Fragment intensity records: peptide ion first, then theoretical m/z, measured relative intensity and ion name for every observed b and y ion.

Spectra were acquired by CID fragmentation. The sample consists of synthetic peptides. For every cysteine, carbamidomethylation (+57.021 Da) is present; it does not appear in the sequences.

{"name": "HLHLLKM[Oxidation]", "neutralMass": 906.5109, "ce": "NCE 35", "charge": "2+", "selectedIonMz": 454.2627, "peaks": {"166.0532": [232, "y1"],"251.1503": [685, "b2"],"294.1482": [177, "y2"],"329.1913": [82, "y5^2+"],"371.7398": [280, "b6^2+"],"385.7333": [375, "y6^2+"],"388.2092": [290, "b3"],"407.2323": [194, "y3"],"501.2932": [118, "b4"],"520.3163": [199, "y4"],"614.3773": [529, "b5"],"657.3752": [1000, "y5"],"742.4722": [352, "b6"],"770.4593": [153, "y6"]}}

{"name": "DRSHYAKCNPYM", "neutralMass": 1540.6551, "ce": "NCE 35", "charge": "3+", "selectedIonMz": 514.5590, "peaks": {"150.0583": [47, "y1"],"180.0873": [1, "b3^2+"],"248.6168": [76, "b4^2+"],"272.1353": [21, "b2"],"313.1216": [77, "y2"],"330.1484": [261, "b5^2+"],"359.1674": [18, "b3"],"365.6670": [224, "b6^2+"],"406.6751": [9, "y6^2+"],"442.1937": [10, "y7^2+"],"496.2263": [565, "b4"],"523.7253": [93, "y8^2+"],"524.2173": [93, "y4"],"566.7513": [597, "b9^2+"],"592.2548": [29, "y9^2+"],"615.2776": [217, "b10^2+"],"635.7708": [55, "y10^2+"],"659.2896": [73, "b5"],"684.2480": [25, "y5"],"696.8093": [1000, "b11^2+"],"713.8214": [24, "y11^2+"],"730.3267": [106, "b6"],"812.3430": [154, "y6"],"858.4217": [10, "b7"],"883.3801": [145, "y7"],"1018.4523": [1, "b8"],"1046.4434": [27, "y8"],"1132.4952": [2, "b9"],"1270.5343": [1, "y10"]}}

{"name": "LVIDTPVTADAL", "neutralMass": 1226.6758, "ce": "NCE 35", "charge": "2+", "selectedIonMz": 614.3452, "peaks": {"203.1390": [42, "y2"],"213.1598": [52, "b2"],"318.1660": [119, "y3"],"326.2438": [74, "b3"],"389.2031": [84, "y4"],"441.2708": [120, "b4"],"490.2508": [491, "y5"],"542.3184": [917, "b5"],"589.3192": [32, "y6"],"639.3712": [16, "b6"],"686.3719": [1000, "y7"],"738.4396": [676, "b7"],"787.4196": [160, "y8"],"839.4873": [214, "b8"],"902.4465": [151, "y9"],"910.5244": [381, "b9"],"1015.5306": [24, "y10"],"1025.5514": [228, "b10"],"1096.5885": [328, "b11"],"1114.5990": [6, "y11"]}}

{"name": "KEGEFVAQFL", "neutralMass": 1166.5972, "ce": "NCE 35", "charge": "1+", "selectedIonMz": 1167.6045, "peaks": {"407.2289": [7, "y3"],"444.2089": [36, "b4"],"478.2660": [17, "y4"],"577.3344": [11, "y5"],"591.2773": [135, "b5"],"690.3457": [490, "b6"],"724.4028": [22, "y6"],"761.3828": [447, "b7"],"853.4454": [21, "y7"],"889.4414": [658, "b8"],"910.4669": [21, "y8"],"1036.5098": [1000, "b9"],"1039.5095": [36, "y9"]}}

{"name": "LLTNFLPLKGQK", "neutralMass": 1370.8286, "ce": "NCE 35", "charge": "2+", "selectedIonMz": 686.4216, "peaks": {"227.1754": [36, "b2"],"275.1714": [11, "y2"],"328.2231": [40, "b3"],"332.1928": [115, "y3"],"392.2580": [5, "y7^2+"],"442.2660": [38, "b4"],"460.2878": [67, "y4"],"465.7922": [21, "y8^2+"],"522.8137": [107, "y9^2+"],"573.3375": [1000, "y10^2+"],"573.3719": [1000, "y5"],"589.3344": [136, "b5"],"613.3688": [39, "b11^2+"],"629.8795": [190, "y11^2+"],"670.4246": [859, "y6"],"702.4185": [79, "b6"],"783.5087": [443, "y7"],"799.4713": [6, "b7"],"912.5553": [31, "b8"],"930.5771": [196, "y8"],"1040.6503": [35, "b9"],"1044.6200": [131, "y9"],"1097.6718": [21, "b10"],"1145.6677": [227, "y10"],"1225.7303": [97, "b11"],"1258.7518": [3, "y11"]}}

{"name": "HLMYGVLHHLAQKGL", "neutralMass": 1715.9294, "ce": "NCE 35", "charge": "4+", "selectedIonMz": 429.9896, "peaks": {"132.1019": [25, "y1"],"159.1128": [7, "y3^2+"],"189.1234": [20, "y2"],"223.1421": [15, "y4^2+"],"251.1503": [154, "b2"],"256.1572": [10, "y7^3+"],"273.1307": [11, "b4^2+"],"301.8435": [104, "y8^3+"],"315.2027": [90, "y6^2+"],"317.2183": [40, "y3"],"339.5382": [301, "y9^3+"],"351.1756": [60, "b6^2+"],"363.5201": [25, "b9^3+"],"372.5610": [146, "y10^3+"],"382.1907": [153, "b3"],"391.5681": [179, "y11^3+"],"401.2148": [160, "b10^3+"],"424.8939": [12, "b11^3+"],"445.2769": [49, "y4"],"445.9226": [40, "y12^3+"],"452.2616": [344, "y8^2+"],"476.2471": [11, "b8^2+"],"489.6028": [31, "y13^3+"],"508.8036": [1000, "y9^2+"],"510.2784": [167, "b13^3+"],"516.3140": [141, "y5"],"527.2974": [40, "y14^3+"],"544.7766": [287, "b9^2+"],"545.2541": [287, "b4"],"558.3378": [236, "y10^2+"],"586.8486": [462, "y11^2+"],"601.3186": [37, "b10^2+"],"602.2755": [401, "b5"],"629.3981": [43, "y6"],"636.8372": [9, "b11^2+"],"668.3802": [90, "y12^2+"],"700.8665": [23, "b12^2+"],"701.3439": [173, "b6"],"733.9005": [7, "y13^2+"],"766.4570": [88, "y7"],"793.4246": [2, "b14^2+"],"814.4280": [8, "b7"],"903.5159": [2, "y8"],"951.4869": [14, "b8"]}}

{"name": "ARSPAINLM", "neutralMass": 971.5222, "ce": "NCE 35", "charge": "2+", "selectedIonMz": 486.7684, "peaks": {"150.0583": [55, "y1"],"228.1455": [86, "b2"],"242.1373": [2, "b5^2+"],"263.1424": [101, "y2"],"298.6794": [3, "b6^2+"],"315.1775": [24, "b3"],"355.7008": [91, "b7^2+"],"377.1853": [113, "y3"],"412.2303": [1000, "b4"],"412.2429": [1000, "b8^2+"],"451.2498": [5, "y8^2+"],"483.2674": [1, "b5"],"490.2694": [1, "y4"],"561.3065": [2, "y5"],"596.3515": [267, "b6"],"658.3593": [23, "y6"],"710.3944": [333, "b7"],"745.3913": [20, "y7"],"823.4785": [245, "b8"],"901.4924": [1, "y8"]}}